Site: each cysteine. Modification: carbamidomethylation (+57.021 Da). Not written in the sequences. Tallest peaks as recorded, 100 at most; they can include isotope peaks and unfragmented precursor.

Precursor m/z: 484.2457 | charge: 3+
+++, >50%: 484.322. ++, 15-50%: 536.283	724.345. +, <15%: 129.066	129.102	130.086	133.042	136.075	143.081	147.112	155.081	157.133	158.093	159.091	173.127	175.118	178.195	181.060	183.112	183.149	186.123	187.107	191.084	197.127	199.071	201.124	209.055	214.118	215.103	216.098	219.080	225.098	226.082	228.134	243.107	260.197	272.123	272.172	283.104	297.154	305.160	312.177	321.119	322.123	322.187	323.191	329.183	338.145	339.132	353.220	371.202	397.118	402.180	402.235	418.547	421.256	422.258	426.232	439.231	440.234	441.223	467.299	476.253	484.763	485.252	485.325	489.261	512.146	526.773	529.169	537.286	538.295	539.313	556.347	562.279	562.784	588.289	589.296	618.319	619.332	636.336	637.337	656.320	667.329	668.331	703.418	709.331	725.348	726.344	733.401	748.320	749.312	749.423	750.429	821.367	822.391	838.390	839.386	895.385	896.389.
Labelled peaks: {"175.12": "y1", "312.18": "y2", "441.22": "y3", "588.29": "y4", "748.32": "y5", "895.39": "y6", "556.35": "b5", "703.42": "b6", "158.09": "y1-NH3", "426.23": "b4-NH3", "539.31": "b5-NH3", "133.04": "immonium C(cam)", "589.30": "y4 13C", "896.39": "y6 13C"}
Putative IDs:
- KVTNLFCFEHR, 0.99
Mods: only the fixed ones; Formula: C65H99N19O17S; Theoretical neutral mass: 1449.7187 Da; Mass error: -2.4 ppm; Share of listed intensity explained: 11%; Cleavages seen: 6 of 10; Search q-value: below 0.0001; Organism: Homo sapiens; Precursor neutral mass: 1449.715 Da; Residues the ladder does not order: K1-L5
Probably mixed in: ENGMDVFR [z=2] - y2 322.19, y3 421.26, y4 536.28, y6 724.35, y7 838.39

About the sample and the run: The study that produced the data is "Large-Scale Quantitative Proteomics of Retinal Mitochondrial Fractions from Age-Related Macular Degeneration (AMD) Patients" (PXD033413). The sample was obtained from Homo sapiens. Recorded for this sample: material: retinal pigment epithelium, organelle-enriched fraction; clinical group: no AMD (Minnesota Grading System stage 1). Digestion enzyme: trypsin. Instrument used: Orbitrap Fusion Lumos.